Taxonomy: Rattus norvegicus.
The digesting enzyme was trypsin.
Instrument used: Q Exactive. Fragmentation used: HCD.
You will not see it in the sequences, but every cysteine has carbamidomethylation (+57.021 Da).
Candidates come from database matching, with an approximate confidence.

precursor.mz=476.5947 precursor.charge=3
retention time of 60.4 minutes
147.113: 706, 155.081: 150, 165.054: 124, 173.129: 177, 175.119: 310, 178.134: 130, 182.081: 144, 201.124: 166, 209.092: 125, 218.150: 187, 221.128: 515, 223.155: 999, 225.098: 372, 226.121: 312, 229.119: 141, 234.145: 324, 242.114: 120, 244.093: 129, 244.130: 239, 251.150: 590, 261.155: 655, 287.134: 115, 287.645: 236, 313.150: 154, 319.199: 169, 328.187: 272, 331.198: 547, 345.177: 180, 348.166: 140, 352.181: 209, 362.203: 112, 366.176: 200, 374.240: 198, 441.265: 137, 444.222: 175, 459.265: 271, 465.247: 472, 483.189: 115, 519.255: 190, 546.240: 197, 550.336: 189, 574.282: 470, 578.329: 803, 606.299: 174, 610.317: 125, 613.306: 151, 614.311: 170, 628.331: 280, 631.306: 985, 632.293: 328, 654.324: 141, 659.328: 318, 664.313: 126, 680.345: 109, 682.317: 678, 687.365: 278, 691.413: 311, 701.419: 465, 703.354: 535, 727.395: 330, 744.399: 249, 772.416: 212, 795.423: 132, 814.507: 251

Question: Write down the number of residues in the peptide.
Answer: Number of residues: 13.

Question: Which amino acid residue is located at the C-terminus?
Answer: K, lysine.

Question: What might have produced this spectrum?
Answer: KLQEEIDGALPSK
ID confidence: almost certain, 98%

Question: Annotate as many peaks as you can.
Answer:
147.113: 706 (y1+), 155.081: 150 (unassigned), 165.054: 124 (unassigned), 173.129: 177 (unassigned), 175.119: 310 (unassigned), 178.134: 130 (unassigned), 182.081: 144 (unassigned), 201.124: 166 (unassigned), 209.092: 125 (unassigned), 218.150: 187 (unassigned), 221.128: 515 (unassigned), 223.155: 999 (unassigned), 225.098: 372 (unassigned), 226.121: 312 (unassigned), 229.119: 141 (unassigned), 234.145: 324 (y2+), 242.114: 120 (unassigned), 244.093: 129 (unassigned), 244.130: 239 (unassigned), 251.150: 590 (unassigned), 261.155: 655 (unassigned), 287.134: 115 (unassigned), 287.645: 236 (unassigned), 313.150: 154 (unassigned), 319.199: 169 (unassigned), 328.187: 272 (unassigned), 331.198: 547 (y3+), 345.177: 180 (unassigned), 348.166: 140 (unassigned), 352.181: 209 (unassigned), 362.203: 112 (b6-H2O++), 366.176: 200 (unassigned), 374.240: 198 (unassigned), 441.265: 137 (unassigned), 444.222: 175 (unassigned), 459.265: 271 (unassigned), 465.247: 472 (y9++), 483.189: 115 (unassigned), 519.255: 190 (unassigned), 546.240: 197 (unassigned), 550.336: 189 (unassigned), 574.282: 470 (unassigned), 578.329: 803 (unassigned), 606.299: 174 (unassigned), 610.317: 125 (b5-H2O+), 613.306: 151 (unassigned), 614.311: 170 (unassigned), 628.331: 280 (b5+), 631.306: 985 (unassigned), 632.293: 328 (unassigned), 654.324: 141 (unassigned), 659.328: 318 (unassigned), 664.313: 126 (unassigned), 680.345: 109 (unassigned), 682.317: 678 (unassigned), 687.365: 278 (y7+), 691.413: 311 (unassigned), 701.419: 465 (unassigned), 703.354: 535 (unassigned), 727.395: 330 (unassigned), 744.399: 249 (unassigned), 772.416: 212 (unassigned), 795.423: 132 (unassigned), 814.507: 251 (unassigned)

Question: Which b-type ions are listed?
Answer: b5.

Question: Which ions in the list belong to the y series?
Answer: y1, y2, y3, y7 and y9.

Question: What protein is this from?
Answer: Cytochrome P450 3A2 (Cyp3a2, P05183), residues 331 to 343.